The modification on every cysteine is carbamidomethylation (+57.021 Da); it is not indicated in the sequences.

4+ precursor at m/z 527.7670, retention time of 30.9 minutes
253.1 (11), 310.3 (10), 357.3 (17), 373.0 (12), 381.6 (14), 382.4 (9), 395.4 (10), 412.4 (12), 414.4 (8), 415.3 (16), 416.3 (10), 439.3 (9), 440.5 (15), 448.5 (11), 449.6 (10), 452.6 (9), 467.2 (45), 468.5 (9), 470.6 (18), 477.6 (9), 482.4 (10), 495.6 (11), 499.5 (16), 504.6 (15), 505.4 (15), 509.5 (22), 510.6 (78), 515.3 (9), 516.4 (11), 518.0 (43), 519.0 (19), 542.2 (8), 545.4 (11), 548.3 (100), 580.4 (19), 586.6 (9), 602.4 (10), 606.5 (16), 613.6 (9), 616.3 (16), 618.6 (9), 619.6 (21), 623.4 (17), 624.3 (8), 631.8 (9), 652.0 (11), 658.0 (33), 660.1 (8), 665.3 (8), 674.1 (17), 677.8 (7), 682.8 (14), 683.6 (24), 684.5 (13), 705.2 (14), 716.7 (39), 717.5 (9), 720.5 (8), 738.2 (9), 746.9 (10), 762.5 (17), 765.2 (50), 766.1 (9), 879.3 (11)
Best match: HDVDLPWERTDKAEQLR [0.99]
PTMs: none | Formula: C91H142N28O30 | Theoretical neutral mass: 2107.0447 Da | From protein: S-adenosylmethionine synthase (metK, P54419) | Protein positions: 378-394 | Organism: Bacillus subtilis | Measured neutral mass: 2107.039 Da | Stretches of unproven order: E8-D11, E14-R17
Fragment annotation: 545.4 y4; 616.3 y5; 623.4 y10²⁺; 716.7 y11²⁺; 765.2 y12²⁺; 510.6 y12³⁺; 548.3 y13³⁺; 879.3 y14²⁺; 658.0 y16³⁺; 253.1 b2; 467.2 b4; 580.4 b5; 682.8 b11²⁺; 746.9 b12²⁺

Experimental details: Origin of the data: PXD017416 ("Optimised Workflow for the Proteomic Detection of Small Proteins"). Sample from Bacillus subtilis subsp. subtilis str. 168. Experimental condition: strain: 168 trp+; material: cells (intracellular proteins); extract: Arg-C digest; method: LTQ Orbitrap Elite, CID. Acquired with CID fragmentation. Fragment m/z values are accurate only to about 0.5.